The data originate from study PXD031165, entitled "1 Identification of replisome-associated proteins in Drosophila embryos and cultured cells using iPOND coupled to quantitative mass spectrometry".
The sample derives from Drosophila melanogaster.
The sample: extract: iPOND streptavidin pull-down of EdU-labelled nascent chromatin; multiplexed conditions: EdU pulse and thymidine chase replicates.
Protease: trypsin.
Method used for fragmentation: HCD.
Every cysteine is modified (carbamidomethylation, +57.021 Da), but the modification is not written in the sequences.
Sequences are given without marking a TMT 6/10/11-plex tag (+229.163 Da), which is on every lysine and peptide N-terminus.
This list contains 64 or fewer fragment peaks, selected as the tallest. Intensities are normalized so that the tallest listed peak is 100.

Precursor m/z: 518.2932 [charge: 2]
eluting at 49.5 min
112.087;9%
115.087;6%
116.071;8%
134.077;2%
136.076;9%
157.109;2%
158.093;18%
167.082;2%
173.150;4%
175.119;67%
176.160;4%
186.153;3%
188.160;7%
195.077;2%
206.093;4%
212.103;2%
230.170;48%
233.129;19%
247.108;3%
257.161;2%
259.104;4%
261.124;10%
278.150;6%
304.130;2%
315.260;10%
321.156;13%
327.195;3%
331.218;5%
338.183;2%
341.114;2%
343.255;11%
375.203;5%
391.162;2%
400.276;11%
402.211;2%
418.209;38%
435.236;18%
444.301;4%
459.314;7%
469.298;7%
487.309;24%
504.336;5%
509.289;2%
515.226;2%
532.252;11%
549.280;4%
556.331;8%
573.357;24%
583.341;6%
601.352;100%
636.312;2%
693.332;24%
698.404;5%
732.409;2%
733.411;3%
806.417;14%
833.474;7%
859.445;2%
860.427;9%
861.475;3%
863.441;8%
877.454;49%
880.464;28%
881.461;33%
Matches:
#1 LGSNPYR 99%
Molecular formula: C43[13C]4H75N12[15N]O13; Error: +0.6 ppm; Intensity explained: 68%; Taxon: Drosophila melanogaster
Labelled peaks: y1 = 175.119 | y2 = 338.183 | y3 = 435.236 | y4 = 549.280 | y5 = 636.312 | y6 = 693.332 | b1 = 343.255 | b2 = 400.276 | b3 = 487.309 | b4 = 601.352 | b5 = 698.404 | b6 = 861.475 | y1-H2O = 157.109 | y1-NH3 = 158.093 | y2-NH3 = 321.156 | y3-NH3 = 418.209 | y4-NH3 = 532.252 | b3-H2O = 469.298 | b4-H2O = 583.341 | a1 = 315.260 | a3 = 459.314 | a4 = 573.357 | a6 = 833.474 | p-H2O++ = 509.289 | internal NP = 212.103 | internal PY-CO = 233.129 | internal GSN = 259.104 | internal PY = 261.124 | imm. R-NH3 = 112.087 | imm. Y = 136.076 | tag ion = 230.170